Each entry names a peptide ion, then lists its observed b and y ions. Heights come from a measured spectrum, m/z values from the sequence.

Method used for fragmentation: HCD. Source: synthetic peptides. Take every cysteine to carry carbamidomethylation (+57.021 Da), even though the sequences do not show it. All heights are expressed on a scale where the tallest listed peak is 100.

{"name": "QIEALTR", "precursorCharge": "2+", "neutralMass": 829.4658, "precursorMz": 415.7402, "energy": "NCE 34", "peak_mz": [175.119, 242.150, 276.167, 371.193, 389.251, 460.288, 589.330, 702.414], "i": [100, 11, 8, 8, 9, 14, 24, 3], "assignment": ["y1", "b2", "y2", "b3", "y3", "y4", "y5", "y6"]}

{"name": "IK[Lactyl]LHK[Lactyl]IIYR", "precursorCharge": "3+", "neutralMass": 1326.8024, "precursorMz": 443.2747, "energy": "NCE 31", "peak_mz": [175.119, 282.679, 314.207, 338.182, 382.737, 427.292, 451.266, 507.808, 564.350, 607.866, 764.466, 877.551, 901.525], "i": [40, 3, 14, 16, 6, 6, 100, 25, 24, 42, 35, 3, 10], "assignment": ["y1", "y4²⁺", "b2", "y2", "y5²⁺", "b3", "y3", "y7²⁺", "y4", "y8²⁺", "y5", "b6", "y6"]}

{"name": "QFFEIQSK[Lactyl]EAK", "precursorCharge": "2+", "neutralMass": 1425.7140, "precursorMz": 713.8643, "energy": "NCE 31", "peak_mz": [147.113, 218.150, 276.134, 347.193, 381.703, 423.203, 438.245, 547.309, 552.245, 576.301, 605.293, 634.341, 665.329, 762.399, 793.388, 875.483, 880.420, 1004.526, 1080.536, 1151.594, 1280.616, 1298.663], "i": [55, 46, 46, 26, 2, 18, 14, 18, 9, 1, 2, 77, 3, 86, 1, 84, 3, 53, 1, 100, 1, 11], "assignment": ["y1", "y2", "b2", "y3", "y6²⁺", "b3", "y7²⁺", "y4", "b4", "y9²⁺", "b9²⁺", "y5", "b5", "y6", "b6", "y7", "b7", "y8", "b8", "y9", "b10", "y10"]}